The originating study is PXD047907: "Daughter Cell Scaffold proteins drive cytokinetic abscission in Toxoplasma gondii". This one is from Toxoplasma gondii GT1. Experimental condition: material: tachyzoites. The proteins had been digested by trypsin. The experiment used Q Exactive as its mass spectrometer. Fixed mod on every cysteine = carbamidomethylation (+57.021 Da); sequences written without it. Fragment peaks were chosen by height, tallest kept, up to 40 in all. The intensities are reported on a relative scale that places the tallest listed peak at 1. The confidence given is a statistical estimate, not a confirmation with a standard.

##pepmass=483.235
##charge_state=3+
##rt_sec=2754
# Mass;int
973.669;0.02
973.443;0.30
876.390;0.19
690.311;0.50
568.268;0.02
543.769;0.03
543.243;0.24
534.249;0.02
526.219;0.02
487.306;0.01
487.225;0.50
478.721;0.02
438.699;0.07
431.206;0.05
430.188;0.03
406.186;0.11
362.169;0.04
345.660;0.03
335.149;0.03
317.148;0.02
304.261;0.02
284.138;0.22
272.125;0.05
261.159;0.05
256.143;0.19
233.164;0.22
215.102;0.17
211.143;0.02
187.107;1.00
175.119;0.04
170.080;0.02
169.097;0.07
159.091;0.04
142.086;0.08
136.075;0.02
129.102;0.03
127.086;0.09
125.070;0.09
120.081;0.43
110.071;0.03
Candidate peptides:
1. DVFLPWFHACR, probability 99%
Formula: C69H94N18O15S
Monoisotopic mass: 1446.6867 Da
Intensity explained: 90%
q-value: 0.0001
Taxon: Toxoplasma gondii
Precursor neutral mass: 1446.683 Da
Fragment assignments:
| m/z | ion |
|---|---|
| 110.071 | imm H |
| 120.081 | imm F |
| 159.091 | imm W |
| 175.119 | y1 |
| 187.107 | a2 |
| 211.143 | int(LP) |
| 215.102 | b2 |
| 233.164 | int(FL-CO) |
| 256.143 | int(PW-CO) |
| 261.159 | int(FL) |
| 272.125 | y4²⁺ |
| 284.138 | int(PW) |
| 335.149 | y2 |
| 345.660 | y5²⁺ |
| 362.169 | b3 |
| 406.186 | y3 |
| 430.188 | y6-NH3²⁺ |
| 431.206 | int(PWF) |
| 438.699 | y6²⁺ |
| 487.225 | y7²⁺ |
| 526.219 | y4-NH3 |
| 543.243 | y4 |
| 543.769 | y8²⁺ |
| 568.268 | int(PWFH) |
| 690.311 | y5 |
| 876.390 | y6 |
| 973.443 | y7 |